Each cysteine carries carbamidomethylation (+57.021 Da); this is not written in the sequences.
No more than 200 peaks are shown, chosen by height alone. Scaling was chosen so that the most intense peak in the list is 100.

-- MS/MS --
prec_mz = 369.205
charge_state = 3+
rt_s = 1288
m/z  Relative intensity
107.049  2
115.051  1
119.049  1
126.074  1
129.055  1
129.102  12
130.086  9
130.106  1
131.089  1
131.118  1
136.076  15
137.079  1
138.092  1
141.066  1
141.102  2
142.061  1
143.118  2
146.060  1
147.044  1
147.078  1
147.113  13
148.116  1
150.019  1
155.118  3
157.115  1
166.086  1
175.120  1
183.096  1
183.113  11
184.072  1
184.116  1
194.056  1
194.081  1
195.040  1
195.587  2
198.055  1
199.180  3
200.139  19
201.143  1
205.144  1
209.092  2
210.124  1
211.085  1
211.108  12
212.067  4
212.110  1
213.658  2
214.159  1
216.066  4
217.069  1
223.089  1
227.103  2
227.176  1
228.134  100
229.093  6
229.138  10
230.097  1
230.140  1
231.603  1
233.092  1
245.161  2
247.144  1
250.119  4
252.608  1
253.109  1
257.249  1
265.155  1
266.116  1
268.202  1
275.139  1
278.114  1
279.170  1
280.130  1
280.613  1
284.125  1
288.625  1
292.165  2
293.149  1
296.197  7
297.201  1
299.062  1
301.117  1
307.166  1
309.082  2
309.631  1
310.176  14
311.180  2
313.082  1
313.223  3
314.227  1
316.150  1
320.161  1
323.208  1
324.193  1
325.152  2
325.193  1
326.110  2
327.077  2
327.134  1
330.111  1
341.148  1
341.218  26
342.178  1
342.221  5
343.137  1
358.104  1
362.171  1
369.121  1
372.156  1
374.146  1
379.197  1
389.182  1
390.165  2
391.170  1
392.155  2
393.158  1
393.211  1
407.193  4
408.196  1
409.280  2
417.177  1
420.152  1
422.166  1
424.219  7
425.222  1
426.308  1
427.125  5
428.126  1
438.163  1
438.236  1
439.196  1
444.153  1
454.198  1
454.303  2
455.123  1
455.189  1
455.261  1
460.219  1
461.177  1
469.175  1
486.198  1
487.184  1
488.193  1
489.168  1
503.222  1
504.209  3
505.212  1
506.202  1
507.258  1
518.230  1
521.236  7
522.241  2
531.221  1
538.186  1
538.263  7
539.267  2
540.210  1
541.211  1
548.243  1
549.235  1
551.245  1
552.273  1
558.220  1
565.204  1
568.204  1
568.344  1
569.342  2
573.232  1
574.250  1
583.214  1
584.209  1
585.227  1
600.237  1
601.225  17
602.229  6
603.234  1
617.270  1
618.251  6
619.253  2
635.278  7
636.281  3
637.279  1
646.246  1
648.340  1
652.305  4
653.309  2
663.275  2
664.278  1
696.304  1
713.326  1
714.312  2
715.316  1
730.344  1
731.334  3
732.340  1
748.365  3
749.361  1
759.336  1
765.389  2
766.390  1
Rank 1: LNILNNNYK (prob. 99%)
Formula: C49H80N14O15; Share of listed intensity explained: 65%; Backbone bonds with an ion: 7 of 8; Neutral mass: 1104.593 Da; Order not shown by the fragments: L1-N2
Peaks accounted for:
129.102	y1-H2O
130.086	y1-NH3
130.106	y1-H2O+i
131.089	y1-NH3+i
136.076	imm. Y
137.079	imm. Y+i
147.078	y2-NH3^2
147.113	y1
148.116	y1+i
199.180	int IL-CO
200.139	a2
201.143	a2+i
210.124	b2-H2O
211.108	b2-NH3
212.110	b2-NH3+i
227.176	int IL
228.134	b2
229.093	int NN
229.138	b2+i
230.097	int NN+i
230.140	b2+2i
250.119	int NY-CO
278.114	int NY
292.165	y2-H2O
293.149	y2-NH3
310.176	y2
311.180	y2+i
313.223	a3
314.227	a3+i
323.208	b3-H2O
324.193	b3-NH3
325.193	b3-NH3+i
341.218	b3
342.178	int LNN
342.221	b3+i
343.137	int NNN
392.155	int NNY
393.158	int NNY+i
407.193	y3-NH3
408.196	y3-NH3+i
424.219	y3
425.222	y3+i
426.308	a4
454.303	b4
455.261	int NILN
506.202	int NNNY
521.236	y4-NH3
522.241	y4-NH3+i
538.263	y4
539.267	y4+i
568.344	b5
635.278	y5-NH3
636.281	y5-NH3+i
637.279	y5-NH3+2i
652.305	y5
653.309	y5+i
748.365	y6-NH3
765.389	y6
766.390	y6+i

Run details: This one is from Homo sapiens. Conditions of this sample: material: high density lipoprotein (HDL) particles; clinical group: healthy control; fraction: SCX salt step 10 mM; method: 2D SCX/RP LC-MS/MS, Q Exactive. Proteolytic enzyme: trypsin. Tandem mass spectra were obtained by HCD.